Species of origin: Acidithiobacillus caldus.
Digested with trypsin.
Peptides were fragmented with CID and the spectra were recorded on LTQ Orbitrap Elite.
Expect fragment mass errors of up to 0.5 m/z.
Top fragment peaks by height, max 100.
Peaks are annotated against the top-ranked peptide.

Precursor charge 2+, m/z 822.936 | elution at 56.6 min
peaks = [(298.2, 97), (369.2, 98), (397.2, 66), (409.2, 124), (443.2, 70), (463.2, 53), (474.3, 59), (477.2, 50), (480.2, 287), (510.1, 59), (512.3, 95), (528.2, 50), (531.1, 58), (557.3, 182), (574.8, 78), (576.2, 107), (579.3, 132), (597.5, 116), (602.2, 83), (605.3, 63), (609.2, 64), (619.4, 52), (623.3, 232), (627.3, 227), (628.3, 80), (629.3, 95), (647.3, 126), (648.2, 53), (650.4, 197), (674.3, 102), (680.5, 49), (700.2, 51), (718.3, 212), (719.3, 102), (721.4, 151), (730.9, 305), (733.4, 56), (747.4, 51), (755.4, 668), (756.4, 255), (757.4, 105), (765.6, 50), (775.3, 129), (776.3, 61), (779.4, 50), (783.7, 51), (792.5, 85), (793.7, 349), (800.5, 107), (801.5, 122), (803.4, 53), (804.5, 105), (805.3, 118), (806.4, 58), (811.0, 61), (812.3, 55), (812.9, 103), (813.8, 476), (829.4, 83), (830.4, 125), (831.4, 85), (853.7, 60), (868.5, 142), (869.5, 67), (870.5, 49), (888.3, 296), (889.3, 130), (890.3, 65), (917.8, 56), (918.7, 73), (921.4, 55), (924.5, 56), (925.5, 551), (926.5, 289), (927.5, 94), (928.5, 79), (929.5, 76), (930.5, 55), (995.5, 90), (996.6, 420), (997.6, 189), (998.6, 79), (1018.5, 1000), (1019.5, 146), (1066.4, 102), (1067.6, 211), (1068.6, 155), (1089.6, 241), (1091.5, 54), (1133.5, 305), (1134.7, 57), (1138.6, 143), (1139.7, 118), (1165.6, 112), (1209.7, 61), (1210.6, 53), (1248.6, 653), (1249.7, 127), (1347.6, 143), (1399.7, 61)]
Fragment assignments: {"409.2": "y(3) +YAR", "480.2": "y(4) +A", "579.3": "y(5) +V", "650.4": "y(6) +A", "721.4": "y(7) +A", "792.5": "y(8) +A", "921.4": "y(9) +E", "1018.5": "y(10) +P", "1133.5": "y(11) +D", "1248.6": "y(12) +D", "1347.6": "y(13) +V", "674.3": "y(13)(2+)", "730.9": "y(14)(2+) +L", "298.2": "b(3) +LAL", "397.2": "b(4) +V", "512.3": "b(5) +D", "627.3": "b(6) +D", "924.5": "b(9) +PEA", "995.5": "b(10) +A", "1066.4": "b(11) +A", "1165.6": "b(12) +V", "1399.7": "b(14) +AY", "463.2": "y(4)-17", "609.2": "b(6)-18", "369.2": "a(4)", "813.8": "parent-18(2+)", "628.3": "b(6) iso1", "1019.5": "y(10) iso1", "1134.7": "y(11) iso1", "1249.7": "y(12) iso1"}
Rank 1: LALVDDPEAAAVAYAR (99%)
PTMs: none | Chemical formula: C73H117N19O24 | Calculated mass: 1643.8519 Da | Intensity explained: 39% | Bond coverage: 13 of 15 | Organism: Acidithiobacillus caldus | Residues whose order the peaks leave open: L1-A2, A15-R16